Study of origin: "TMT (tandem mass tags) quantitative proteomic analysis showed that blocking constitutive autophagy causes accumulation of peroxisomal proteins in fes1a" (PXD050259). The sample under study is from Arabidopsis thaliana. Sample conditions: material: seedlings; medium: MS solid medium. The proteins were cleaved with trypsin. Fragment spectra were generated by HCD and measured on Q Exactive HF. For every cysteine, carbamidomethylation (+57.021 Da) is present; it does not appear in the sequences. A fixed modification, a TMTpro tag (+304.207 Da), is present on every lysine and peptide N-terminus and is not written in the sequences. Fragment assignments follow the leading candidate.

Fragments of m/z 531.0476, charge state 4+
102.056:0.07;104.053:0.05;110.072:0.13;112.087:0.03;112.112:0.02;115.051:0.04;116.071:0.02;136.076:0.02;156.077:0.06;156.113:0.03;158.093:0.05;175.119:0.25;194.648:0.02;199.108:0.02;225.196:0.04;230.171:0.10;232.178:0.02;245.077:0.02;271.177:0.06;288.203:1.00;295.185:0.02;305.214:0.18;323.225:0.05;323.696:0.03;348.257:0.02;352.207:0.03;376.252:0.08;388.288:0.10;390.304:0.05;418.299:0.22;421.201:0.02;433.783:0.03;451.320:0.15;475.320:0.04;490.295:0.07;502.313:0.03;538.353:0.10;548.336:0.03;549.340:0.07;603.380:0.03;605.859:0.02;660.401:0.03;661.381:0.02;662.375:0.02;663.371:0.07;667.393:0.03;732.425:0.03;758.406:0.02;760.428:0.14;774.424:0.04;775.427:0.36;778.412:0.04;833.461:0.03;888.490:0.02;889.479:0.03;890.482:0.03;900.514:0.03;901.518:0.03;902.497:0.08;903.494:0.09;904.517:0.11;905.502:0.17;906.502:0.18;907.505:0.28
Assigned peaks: 102.056 E immonium, 104.053 M immonium, 305.214 cleaved tag, 390.304 a1, 418.299 b1, 451.320 y1, 538.353 y2, 549.340 b2, 605.859 b5++, 667.393 y3, 778.412 b4
Leading candidate: IMNDKDEESK
Estimated probability: 99%
Mods: only the fixed ones | Intensity explained: 19% | Bond coverage: 7 of 9 | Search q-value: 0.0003